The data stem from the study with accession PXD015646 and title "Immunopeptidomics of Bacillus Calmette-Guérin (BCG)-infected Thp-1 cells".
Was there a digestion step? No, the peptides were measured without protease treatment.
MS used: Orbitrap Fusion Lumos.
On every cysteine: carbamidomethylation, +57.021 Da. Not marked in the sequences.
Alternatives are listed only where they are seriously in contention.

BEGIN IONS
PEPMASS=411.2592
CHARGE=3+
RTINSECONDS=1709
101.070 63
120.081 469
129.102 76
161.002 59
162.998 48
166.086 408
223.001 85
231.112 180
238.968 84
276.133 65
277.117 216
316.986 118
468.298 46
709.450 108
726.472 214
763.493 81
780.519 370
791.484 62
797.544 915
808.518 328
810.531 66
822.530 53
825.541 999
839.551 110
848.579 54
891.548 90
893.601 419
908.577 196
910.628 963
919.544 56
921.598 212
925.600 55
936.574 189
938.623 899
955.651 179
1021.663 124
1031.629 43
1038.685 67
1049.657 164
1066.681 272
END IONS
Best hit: KKRKGQVIQF, 0.99
Modifications: none
Chemical formula: C56H98N18O13
Precursor error: -0.2 ppm
Explained intensity: 70%
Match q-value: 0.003
Precursor neutral mass: 1230.756 Da
Residues whose order the peaks leave open: R3-Q6
Annotated peaks:
101.070,immonium Q
120.081,immonium F
129.102,b2^2
166.086,y1
276.133,y2-H2O
277.117,y2-NH3
709.450,b6-NH3
726.472,b6
797.544,a7
808.518,b7-NH3
825.541,b7
910.628,a8
921.598,b8-NH3
938.623,b8
1038.685,a9
1049.657,b9-NH3
1066.681,b9